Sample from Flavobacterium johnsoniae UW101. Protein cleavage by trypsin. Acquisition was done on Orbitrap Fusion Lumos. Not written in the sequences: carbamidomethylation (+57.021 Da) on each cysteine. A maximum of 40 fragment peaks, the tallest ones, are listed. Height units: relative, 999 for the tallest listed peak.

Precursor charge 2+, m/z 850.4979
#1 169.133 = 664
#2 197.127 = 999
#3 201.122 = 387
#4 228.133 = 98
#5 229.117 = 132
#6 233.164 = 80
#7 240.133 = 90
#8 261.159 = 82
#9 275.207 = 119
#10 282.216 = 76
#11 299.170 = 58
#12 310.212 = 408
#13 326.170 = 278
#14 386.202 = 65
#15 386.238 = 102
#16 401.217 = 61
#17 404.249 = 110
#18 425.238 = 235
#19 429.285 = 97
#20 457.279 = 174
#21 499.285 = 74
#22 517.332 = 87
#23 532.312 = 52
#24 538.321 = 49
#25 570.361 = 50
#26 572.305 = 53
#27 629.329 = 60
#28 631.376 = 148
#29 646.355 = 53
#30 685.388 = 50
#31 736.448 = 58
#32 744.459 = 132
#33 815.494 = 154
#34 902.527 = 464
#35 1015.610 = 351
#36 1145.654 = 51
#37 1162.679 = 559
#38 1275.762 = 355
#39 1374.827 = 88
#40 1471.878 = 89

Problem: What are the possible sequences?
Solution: DIPVIFLSALNIEKK (confidence 0.99)

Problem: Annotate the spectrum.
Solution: internal-PV-CO (169.133), internal-PV (197.127), a2 (201.122), internal-LN (228.133), b2 (229.117), internal-IF-CO (233.164), internal-IF (261.159), y2 (275.207), internal-ALN (299.170), internal-IPV (310.212), b3 (326.170), internal-SALN (386.202), y3-H2O (386.238), y3 (404.249), b4 (425.238), internal-PVIF (457.279), y4 (517.332), b5 (538.321), internal-PVIFL (570.361), y5 (631.376), b6 (685.388), y13(2+) (736.448), y6 (744.459), y7 (815.494), y8 (902.527), y9 (1015.610), y10-NH3 (1145.654), y10 (1162.679), y11 (1275.762), y12 (1374.827), y13 (1471.878)

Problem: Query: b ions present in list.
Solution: b2, b3, b4, b5 and b6.

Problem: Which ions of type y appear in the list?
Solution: y2, y3, y4, y5, y6, y7, y8, y9, y10, y11, y12 and y13.

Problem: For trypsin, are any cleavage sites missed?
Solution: Total missed: 1 (after K14).